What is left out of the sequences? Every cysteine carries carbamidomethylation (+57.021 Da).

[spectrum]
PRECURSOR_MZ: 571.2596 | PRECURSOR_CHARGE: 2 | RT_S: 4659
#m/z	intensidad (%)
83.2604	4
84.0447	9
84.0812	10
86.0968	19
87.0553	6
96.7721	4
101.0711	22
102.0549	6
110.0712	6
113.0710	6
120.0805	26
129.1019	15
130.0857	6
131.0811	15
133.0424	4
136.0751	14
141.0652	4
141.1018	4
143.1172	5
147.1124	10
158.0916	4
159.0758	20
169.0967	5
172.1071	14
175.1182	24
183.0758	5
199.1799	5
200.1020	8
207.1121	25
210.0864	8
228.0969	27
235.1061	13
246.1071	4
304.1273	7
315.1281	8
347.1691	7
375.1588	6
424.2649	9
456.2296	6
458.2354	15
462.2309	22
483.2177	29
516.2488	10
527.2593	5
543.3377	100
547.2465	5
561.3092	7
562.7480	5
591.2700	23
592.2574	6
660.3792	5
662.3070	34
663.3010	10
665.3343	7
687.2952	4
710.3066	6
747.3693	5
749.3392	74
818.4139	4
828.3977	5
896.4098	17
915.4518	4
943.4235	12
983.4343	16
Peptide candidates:
* ASSFSAESAER	99%
Mods: none
Calculated mass: 1140.5047 Da
Error: -0.1 ppm
Bond coverage: 7 of 10
Neutral mass: 1140.505 Da
Order not fixed by the main ion series: A1-S2, S8-E10
Fragment ions:
749.3392  y(7)
662.3070  y(6)
483.2177  y(9)-H2O++
228.0969  b(3)-H2O
120.0805  immonium F
207.1121  SF-CO internal
175.1182  y(1)
591.2700  y(5)
462.2309  y(4)
159.0758  b(2)
896.4098  y(8)
983.4343  y(9)
131.0811  a(2)
235.1061  SF internal
84.0447  immonium E-H2O
102.0549  immonium E
562.7480  precursor-NH3++
246.1071  b(3)
141.0652  b(2)-H2O
158.0916  y(1)-NH3

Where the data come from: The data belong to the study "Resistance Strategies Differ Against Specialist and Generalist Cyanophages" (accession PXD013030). Sample details: organism: Synechococcus; treatment: cyanophage infection. Enzyme: trypsin. Instrument and fragmentation method: Q Exactive, HCD.